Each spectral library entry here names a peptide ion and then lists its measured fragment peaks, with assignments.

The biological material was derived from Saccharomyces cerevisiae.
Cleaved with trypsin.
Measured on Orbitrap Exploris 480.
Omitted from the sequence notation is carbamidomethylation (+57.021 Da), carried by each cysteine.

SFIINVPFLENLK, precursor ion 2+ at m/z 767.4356
m=861.492;h=999
m=235.108;h=820 "b_2"
m=207.113;h=687 "a_2"
m=860.489;h=663 "y_7"
m=348.192;h=390 "b_3"
m=1175.580;h=339
m=120.081;h=294 "F immonium"
m=1074.606;h=263
m=703.349;h=255
m=129.102;h=227 "y_1-H2O"
m=965.448;h=223
m=183.149;h=209
m=1187.686;h=208
m=472.275;h=194
m=234.123;h=189
m=228.134;h=170
m=960.557;h=170 "y_8 isotope"
m=243.135;h=169
m=374.243;h=155 "y_3"
m=616.370;h=154 "y_5"
m=199.181;h=151
m=503.281;h=146 "y_4"
m=136.076;h=145
m=1073.600;h=144 "y_9"
m=959.551;h=141 "y_8"
m=818.381;h=138
m=260.197;h=123 "y_2"
m=846.473;h=117
m=733.387;h=110
m=211.144;h=110
m=101.071;h=109
m=341.220;h=107 "internal IIN"
m=390.178;h=103
m=134.994;h=102
m=147.113;h=101 "y_1"
m=715.401;h=100 "y_12-NH3(2+)"
m=200.140;h=99
m=215.139;h=96
m=714.381;h=96 "internal PFLENL"
m=487.257;h=95 "internal PFLE"
m=362.134;h=95
m=843.469;h=92 "y_7-NH3"
m=601.304;h=88
m=217.136;h=86
m=389.240;h=85
m=226.478;h=85
m=227.176;h=84
m=380.147;h=84
m=233.165;h=84
m=245.130;h=83
m=356.218;h=82
m=283.142;h=81
m=675.389;h=81
m=674.383;h=80 "b_6"
m=118.999;h=80
m=358.214;h=78 "internal PFL"
m=687.385;h=78
m=130.087;h=74 "y_1-NH3"
m=175.118;h=74
m=430.209;h=72
m=201.124;h=71
m=105.070;h=71
m=303.170;h=70
m=103.021;h=69
Confidence: 99%